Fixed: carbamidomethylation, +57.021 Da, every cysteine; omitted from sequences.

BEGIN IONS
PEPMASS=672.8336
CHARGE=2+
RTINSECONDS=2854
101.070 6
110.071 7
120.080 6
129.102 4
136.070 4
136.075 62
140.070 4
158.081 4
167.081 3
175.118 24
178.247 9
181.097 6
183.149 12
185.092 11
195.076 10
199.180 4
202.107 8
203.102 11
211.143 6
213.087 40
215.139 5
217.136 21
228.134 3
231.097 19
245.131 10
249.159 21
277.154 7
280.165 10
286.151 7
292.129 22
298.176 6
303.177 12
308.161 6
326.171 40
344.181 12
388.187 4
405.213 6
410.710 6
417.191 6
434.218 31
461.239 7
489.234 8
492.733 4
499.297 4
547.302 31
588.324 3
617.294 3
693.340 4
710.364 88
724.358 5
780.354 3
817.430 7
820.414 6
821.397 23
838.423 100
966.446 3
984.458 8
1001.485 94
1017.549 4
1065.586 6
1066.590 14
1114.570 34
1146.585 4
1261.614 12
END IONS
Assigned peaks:
175.118 → y1
303.177 → y2
434.218 → y3
547.302 → y4
710.364 → y5
838.423 → y6
1001.485 → y7
1114.570 → y8
231.097 → b2
344.181 → b3
286.151 → y2-17
417.191 → y3-17
693.340 → y5-17
821.397 → y6-17
984.458 → y7-17
492.733 → y7-17^2
213.087 → b2-18
326.171 → b3-18
489.234 → b4-18
617.294 → b5-18
780.354 → b6-18
203.102 → a2
215.139 → TL internal
249.159 → LY-28 internal
277.154 → LY internal
292.129 → YQ internal
405.213 → LYQ internal
101.070 → immonium Q
136.075 → immonium Y
Shortlist: {"ETLYQYLMQR": "99%"}
Error: -1.3 ppm
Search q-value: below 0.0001
Observed mass: 1343.653 Da
Probably mixed in: MILPISVDETVTQHIYR, 3+, precursor 672.36. Ions: b2 245.131, y4 588.324, y6 817.430, y8 1017.549, y9 1146.585, y10 1261.614

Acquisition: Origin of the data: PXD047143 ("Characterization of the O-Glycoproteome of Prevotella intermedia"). The sample derives from Prevotella intermedia ATCC 25611 = DSM 20706. Conditions of this sample: strain: ATCC 25611. Protease used: trypsin. What were the spectra measured on? Orbitrap Fusion Lumos.